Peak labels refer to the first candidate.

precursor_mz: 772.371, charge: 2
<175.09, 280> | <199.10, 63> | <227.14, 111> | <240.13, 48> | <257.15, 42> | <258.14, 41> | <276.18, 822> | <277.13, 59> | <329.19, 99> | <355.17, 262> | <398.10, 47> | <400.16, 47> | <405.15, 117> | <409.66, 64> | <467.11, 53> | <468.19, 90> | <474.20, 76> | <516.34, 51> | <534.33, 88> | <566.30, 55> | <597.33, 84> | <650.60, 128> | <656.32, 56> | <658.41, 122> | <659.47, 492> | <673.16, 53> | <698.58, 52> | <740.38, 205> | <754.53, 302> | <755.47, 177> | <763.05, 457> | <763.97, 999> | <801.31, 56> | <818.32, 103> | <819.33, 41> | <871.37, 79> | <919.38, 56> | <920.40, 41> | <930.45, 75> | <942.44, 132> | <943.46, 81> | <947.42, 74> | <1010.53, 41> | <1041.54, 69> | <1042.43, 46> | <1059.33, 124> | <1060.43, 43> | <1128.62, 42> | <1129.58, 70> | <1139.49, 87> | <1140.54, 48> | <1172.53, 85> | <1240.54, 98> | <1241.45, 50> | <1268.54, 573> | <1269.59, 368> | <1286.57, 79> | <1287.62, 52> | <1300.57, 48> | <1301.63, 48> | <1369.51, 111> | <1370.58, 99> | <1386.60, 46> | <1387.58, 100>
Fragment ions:
ion	m/z
y1	175.09
y2	276.18
y3	405.15
y4	534.33
y6	818.32
y6^2	409.66
y7	947.42
y7^2	474.20
y10^2	659.47
b2	227.14
b3	355.17
b4	468.19
b5	597.33
b8	1010.53
b9	1139.49
b10	1268.54
b11	1369.51
y4-H2O	516.34
y6-NH3	801.31
y7-NH3	930.45
y9-NH3	1172.53
y10-NH3	1300.57
a2	199.10
a10	1240.54
precursor-H2O^2	763.05
y6 M+1	819.33
b9 M+1	1140.54
b10 M+1	1269.59
y10-NH3 M+1	1301.63
b11 M+1	1370.58
Peptide: PEQLEEQREETR (prob. 0.99)
Molecular formula: C62H102N20O26
Monoisotopic mass: 1542.7274 Da
Share of listed intensity explained: 58%
Backbone bonds with an ion: 9 of 11
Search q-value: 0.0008
Neutral mass: 1542.727 Da
Specificity: one end was not made by the enzyme
Residues the ladder does not order: P1-E2, Q7-R8

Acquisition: The proteins underwent trypsin digestion. Spectra were acquired by HCD fragmentation; the instrument was Orbitrap Fusion. The fragment scans are low resolution (about ±0.5 m/z).